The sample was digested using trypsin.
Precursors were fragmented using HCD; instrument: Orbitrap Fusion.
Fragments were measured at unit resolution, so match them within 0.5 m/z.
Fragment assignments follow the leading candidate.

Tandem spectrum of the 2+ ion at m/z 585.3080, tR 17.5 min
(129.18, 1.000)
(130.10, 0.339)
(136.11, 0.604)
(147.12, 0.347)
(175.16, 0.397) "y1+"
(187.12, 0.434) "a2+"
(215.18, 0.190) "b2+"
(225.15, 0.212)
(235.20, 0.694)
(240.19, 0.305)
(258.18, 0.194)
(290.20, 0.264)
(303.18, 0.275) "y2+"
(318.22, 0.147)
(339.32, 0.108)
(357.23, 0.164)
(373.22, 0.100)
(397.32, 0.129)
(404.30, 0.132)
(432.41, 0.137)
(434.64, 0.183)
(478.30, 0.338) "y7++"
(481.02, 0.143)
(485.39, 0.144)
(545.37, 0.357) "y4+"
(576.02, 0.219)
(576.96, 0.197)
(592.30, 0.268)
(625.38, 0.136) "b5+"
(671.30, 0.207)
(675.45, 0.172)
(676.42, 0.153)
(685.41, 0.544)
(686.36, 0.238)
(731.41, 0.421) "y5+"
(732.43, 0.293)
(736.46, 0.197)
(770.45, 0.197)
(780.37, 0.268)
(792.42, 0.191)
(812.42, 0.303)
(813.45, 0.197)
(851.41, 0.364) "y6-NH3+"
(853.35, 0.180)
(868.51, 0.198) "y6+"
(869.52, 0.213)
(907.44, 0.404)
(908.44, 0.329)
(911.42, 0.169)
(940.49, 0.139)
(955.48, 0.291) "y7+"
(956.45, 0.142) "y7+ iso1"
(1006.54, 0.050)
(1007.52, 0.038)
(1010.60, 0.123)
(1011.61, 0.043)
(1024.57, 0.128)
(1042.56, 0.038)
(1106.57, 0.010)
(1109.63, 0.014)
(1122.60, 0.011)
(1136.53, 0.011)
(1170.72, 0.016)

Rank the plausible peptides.
1. TLSHWIEQR (prob. 99%)

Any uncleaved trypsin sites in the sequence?
No missed sites.